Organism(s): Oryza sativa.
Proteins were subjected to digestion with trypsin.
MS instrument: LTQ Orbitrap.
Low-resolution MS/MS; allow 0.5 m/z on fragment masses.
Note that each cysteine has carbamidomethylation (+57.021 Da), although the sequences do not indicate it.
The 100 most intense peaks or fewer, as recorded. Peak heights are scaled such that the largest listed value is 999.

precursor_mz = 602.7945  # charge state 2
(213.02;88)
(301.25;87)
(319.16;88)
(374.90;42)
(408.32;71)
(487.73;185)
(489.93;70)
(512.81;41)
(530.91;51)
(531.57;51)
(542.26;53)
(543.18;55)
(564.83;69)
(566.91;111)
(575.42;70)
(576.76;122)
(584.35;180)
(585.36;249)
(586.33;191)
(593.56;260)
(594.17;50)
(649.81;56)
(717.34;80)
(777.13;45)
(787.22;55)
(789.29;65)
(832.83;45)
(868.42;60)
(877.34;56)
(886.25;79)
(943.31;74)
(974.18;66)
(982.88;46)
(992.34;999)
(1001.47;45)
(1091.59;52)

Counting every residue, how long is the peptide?
Residues: 11.

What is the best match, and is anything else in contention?
IVDCGELVDGK
Match confidence: 0.99

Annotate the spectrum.
mz,ion
213.02,b2
319.16,y3
487.73,y9-H2O(2+)
593.56,precursor-H2O(2+)
717.34,y7
787.22,b7
868.42,b8-H2O
877.34,y8
886.25,b8
974.18,y9-H2O
992.34,y9
1001.47,b9
1091.59,y10

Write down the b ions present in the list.
b2, b7, b8 and b9.